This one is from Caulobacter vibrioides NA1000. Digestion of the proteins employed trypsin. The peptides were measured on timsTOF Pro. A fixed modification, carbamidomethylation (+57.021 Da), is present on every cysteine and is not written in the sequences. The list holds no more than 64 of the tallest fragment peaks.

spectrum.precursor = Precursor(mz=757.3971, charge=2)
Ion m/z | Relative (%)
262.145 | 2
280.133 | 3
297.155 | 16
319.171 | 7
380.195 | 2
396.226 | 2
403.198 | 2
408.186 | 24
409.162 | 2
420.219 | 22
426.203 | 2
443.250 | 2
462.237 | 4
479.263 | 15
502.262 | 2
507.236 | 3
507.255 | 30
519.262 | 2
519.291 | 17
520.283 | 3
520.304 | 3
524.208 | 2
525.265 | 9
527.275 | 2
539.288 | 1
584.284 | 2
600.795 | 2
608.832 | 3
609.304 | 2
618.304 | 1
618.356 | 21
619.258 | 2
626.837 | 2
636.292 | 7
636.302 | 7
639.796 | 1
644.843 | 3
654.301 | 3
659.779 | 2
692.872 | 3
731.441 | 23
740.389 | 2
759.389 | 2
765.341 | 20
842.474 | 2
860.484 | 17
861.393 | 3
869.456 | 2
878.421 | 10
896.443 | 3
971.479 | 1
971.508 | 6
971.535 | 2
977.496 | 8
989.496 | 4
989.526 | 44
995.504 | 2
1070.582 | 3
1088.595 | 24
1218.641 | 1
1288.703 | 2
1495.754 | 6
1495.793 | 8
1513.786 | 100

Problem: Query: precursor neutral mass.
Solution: Neutral mass: 1512.780 Da; formula: (m/z − 1.00728) × 2.

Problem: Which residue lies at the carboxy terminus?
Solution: Arginine (R).

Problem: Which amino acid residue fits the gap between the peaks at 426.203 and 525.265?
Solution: For a gap of 99.062, the match is valine (V), with residue mass 99.068.

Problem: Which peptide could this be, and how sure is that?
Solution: EPAQVEEIVVTGSR
Reliability: very strong
Close rivals: -

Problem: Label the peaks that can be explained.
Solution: 280.133: b3-H2O; 297.155: int PAQ; 319.171: y3; 396.226: int PAQV; 403.198: y4-NH3; 408.186: b4-H2O; 420.219: y4; 426.203: b4; 502.262: y5-NH3; 507.255: b5-H2O; 519.291: y5; 525.265: b5; 608.832: y11++; 618.356: y6; 636.302: b6-H2O; 654.301: b6; 692.872: y13++; 731.441: y7; 765.341: b7-H2O; 842.474: y8-H2O; 860.484: y8; 878.421: b8-H2O; 896.443: b8; 971.508: y9-H2O; 977.496: b9-H2O; 989.526: y9; 995.504: b9; 1070.582: y10-H2O; 1088.595: y10; 1513.786: prec

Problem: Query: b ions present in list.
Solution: b4, b5, b6, b8 and b9.

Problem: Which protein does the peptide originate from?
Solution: TonB-dependent receptor (CCNA_02910, A0A0H3CBS1), residues 34 to 47.